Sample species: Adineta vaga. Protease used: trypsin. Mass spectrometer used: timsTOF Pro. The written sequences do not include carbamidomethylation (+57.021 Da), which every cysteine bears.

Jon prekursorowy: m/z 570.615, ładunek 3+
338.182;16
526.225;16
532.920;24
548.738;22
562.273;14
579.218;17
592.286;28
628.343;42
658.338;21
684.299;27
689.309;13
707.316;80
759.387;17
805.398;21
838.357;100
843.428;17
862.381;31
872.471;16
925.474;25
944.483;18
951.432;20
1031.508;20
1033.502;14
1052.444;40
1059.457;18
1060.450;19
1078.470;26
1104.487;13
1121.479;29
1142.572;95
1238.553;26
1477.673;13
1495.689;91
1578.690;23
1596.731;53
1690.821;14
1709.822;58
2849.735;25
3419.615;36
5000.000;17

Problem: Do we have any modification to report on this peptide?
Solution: No modifications to list.

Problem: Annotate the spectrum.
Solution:
- 592.286: y4
- 707.316: y5
- 838.357: y6
- 951.432: y7
- 1238.553: y10
- 684.299: y11++
- 1495.689: y12
- 1596.731: y13
- 532.920: y13+++
- 759.387: b7
- 872.471: b8
- 689.309: y5-H2O
- 1477.673: y12-H2O
- 1709.822: precursor

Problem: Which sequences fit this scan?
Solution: LTKEESALMDECRK [99%]